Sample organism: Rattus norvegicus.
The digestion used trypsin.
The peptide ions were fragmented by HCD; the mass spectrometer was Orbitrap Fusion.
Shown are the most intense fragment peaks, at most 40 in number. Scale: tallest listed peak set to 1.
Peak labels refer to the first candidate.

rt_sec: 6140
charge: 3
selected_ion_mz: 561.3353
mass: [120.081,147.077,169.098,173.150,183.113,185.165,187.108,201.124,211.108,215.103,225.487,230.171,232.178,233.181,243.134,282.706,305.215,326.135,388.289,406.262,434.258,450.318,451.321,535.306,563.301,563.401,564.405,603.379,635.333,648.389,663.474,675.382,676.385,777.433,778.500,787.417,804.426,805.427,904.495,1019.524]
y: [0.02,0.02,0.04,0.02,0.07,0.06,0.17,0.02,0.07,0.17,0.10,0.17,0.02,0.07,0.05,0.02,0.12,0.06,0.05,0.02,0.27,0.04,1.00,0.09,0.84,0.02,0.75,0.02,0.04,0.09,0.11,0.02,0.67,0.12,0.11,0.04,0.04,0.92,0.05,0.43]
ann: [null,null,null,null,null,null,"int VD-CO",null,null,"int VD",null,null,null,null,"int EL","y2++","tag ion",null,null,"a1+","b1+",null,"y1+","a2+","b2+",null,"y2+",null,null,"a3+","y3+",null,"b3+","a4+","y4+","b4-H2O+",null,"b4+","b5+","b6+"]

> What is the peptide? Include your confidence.
[TMTpro]-EELEVDVLK[TMTpro]
Probability: 99%

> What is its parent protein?
A-kinase anchor protein SPHKAP (Sphkap, P0C6C0), residues 1473 to 1481.